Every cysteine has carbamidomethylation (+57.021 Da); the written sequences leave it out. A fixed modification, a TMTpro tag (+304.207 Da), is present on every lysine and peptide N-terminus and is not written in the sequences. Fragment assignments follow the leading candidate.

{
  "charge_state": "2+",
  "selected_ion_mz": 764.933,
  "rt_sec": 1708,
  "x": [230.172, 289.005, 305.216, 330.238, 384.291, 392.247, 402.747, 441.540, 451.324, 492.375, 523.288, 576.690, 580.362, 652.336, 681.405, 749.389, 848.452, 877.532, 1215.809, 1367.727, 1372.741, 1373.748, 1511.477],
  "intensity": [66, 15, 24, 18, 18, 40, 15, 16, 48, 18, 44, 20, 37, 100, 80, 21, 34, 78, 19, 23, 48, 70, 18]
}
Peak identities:
451.324  y1 +K
580.362  y2 +E
681.405  y3 +T
877.532  y5 +PV
392.247  b1 +S
523.288  b2 +M
652.336  b3 +E
749.389  b4 +P
848.452  b5 +V
305.216  cleaved tag
ID: SMEPVTEK [confident, 99%]
Modified residues: only the fixed ones
Bonds covered: 7 of 7
Source protein: Conserved oligomeric Golgi complex subunit 8 (Cog8, Q9JJA2)
Location: 593-600
Taxon: Mus musculus
Precursor neutral mass: 1527.851 Da

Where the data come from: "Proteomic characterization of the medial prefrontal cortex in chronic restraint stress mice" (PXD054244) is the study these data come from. The material is from Mus musculus. Experimental condition: material: medial prefrontal cortex. Proteins were digested with trypsin. The mass spectrometer used for acquisition was Orbitrap Fusion Lumos.